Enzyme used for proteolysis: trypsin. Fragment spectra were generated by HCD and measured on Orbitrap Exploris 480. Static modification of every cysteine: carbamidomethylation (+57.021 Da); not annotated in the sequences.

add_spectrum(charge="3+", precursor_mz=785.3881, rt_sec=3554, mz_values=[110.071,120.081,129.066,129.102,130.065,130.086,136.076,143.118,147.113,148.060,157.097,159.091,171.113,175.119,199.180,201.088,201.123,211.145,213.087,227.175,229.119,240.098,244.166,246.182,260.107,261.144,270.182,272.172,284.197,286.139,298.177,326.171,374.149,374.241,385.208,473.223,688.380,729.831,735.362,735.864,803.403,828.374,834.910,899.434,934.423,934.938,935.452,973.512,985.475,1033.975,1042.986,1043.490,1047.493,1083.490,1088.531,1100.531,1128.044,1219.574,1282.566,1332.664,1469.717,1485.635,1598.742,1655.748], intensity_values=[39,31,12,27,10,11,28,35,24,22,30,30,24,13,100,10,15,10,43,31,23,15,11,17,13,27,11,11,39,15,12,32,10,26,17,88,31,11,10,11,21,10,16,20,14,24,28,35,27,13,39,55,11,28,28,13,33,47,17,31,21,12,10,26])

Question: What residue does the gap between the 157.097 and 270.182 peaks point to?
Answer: Spacing 113.085 -> leucine or isoleucine (L/I), residue mass 113.084.

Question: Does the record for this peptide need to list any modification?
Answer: Modifications to report: none.

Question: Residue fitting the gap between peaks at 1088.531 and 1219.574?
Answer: Taking the difference yields 131.043, in agreement with methionine (M), residue mass 131.040.

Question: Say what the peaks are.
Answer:
y1+ +K	147.113
y2+ +V	246.182
y4+ +GA	374.241
y6+ +WQ	688.380
y7+ +D	803.403
y9+ +GL	973.512
y10+ +D	1088.531
y11+ +M	1219.574
y12+ +L	1332.664
y13+ +H	1469.717
y13++	735.362
y15++ +AQ	834.910
y16++ +E	899.434
y17++ +A	934.938
y18++ +T	985.475
y19++ +D	1042.986
y21++ +GL	1128.044
b2+ +VG	157.097
b3+ +L	270.182
b4+ +D	385.208
y1-NH3+	130.086
y19-H2O++	1033.975
a2+	129.102
internal GA	129.066
internal GL-CO	143.118
internal GL	171.113
internal AE	201.088
internal LD-CO	201.123
internal LD	229.119
internal GLD	286.139
imm H	110.071
imm W	159.091
y13++ isotope	735.864
y19++ isotope	1043.490

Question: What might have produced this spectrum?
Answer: VGLDTAEAQHLMDGLDWQGAVK - secure

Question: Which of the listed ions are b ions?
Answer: b2, b3 and b4.

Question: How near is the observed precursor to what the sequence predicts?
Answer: Using the theoretical m/z of 785.3864, one obtains an error of +2.2 ppm.